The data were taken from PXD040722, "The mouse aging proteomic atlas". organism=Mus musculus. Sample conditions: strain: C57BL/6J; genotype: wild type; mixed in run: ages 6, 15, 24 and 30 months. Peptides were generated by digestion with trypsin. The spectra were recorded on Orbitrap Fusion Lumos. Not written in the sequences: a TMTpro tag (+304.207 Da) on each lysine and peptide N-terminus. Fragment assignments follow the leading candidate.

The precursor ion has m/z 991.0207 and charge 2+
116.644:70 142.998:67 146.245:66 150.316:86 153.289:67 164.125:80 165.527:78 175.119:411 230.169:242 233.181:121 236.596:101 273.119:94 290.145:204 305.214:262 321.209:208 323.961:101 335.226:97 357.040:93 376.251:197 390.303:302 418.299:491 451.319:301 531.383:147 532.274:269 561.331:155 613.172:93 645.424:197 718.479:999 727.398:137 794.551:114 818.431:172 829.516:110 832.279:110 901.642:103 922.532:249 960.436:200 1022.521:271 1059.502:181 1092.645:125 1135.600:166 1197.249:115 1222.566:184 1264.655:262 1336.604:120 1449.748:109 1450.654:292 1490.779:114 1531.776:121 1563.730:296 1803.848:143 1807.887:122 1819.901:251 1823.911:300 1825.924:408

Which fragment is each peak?
- 175.119: y(1)
- 290.145: y(2)
- 532.274: y(4)
- 960.436: y(8)
- 1059.502: y(9)
- 1222.566: y(10)
- 1336.604: y(11)
- 1450.654: y(12)
- 1563.730: y(13)
- 418.299: b(1)
- 531.383: b(2)
- 645.424: b(3)
- 922.532: b(5)
- 1092.645: b(7)
- 1449.748: b(10)
- 273.119: y(2)-NH3
- 390.303: a(1)
- 305.214: intact tag

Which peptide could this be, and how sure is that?
- LLNNYVAQNDIEDR: 99%

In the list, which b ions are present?
b1, b2, b3, b5, b7 and b10.